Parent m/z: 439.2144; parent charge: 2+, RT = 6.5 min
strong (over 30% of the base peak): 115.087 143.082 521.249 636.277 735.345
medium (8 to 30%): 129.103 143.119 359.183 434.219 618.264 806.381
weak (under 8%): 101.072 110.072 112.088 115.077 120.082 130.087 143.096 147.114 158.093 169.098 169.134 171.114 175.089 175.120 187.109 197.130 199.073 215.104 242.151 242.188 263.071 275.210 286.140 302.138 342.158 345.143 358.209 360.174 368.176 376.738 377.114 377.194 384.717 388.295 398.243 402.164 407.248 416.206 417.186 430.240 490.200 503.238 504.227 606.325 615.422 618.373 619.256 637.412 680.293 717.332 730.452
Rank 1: AAVDSGW[+15.9949]R - 90%
Error: +6.0 ppm
Backbone bonds with an ion: 7 of 7
From protein: Electron transfer flavoprotein subunit alpha (DEACI_0460, A0A8S0WVS4)
Location: 243-250
Species: Acididesulfobacillus acetoxydans
Measured neutral mass: 876.414 Da
Residues the ladder does not order: none
Ion assignments:
mz,ion
112.088,R-NH3 immonium
115.087,a2
143.082,b2
143.119,int. AV-CO
158.093,y1-NH3
171.114,int. AV
175.120,y1
187.109,int. VD-CO
215.104,int. VD
242.151,b3
286.140,int. AVD
302.138,int. VDS
359.183,y2-H2O
368.176,y6(2+)
377.194,y2
416.206,y3-H2O
417.186,y3-NH3
434.219,y3
503.238,y4-H2O
504.227,y4-NH3
521.249,y4
618.264,y5-H2O
619.256,y5-NH3
636.277,y5
717.332,y6-H2O
735.345,y6
806.381,y7

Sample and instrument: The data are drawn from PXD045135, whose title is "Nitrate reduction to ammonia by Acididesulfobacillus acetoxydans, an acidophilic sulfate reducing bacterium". The sample comes from Acididesulfobacillus acetoxydans. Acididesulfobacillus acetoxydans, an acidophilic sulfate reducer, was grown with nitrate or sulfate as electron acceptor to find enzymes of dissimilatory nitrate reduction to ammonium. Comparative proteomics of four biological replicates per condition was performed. Proteins were digested with trypsin. Instrument: Orbitrap Exploris 480, HCD.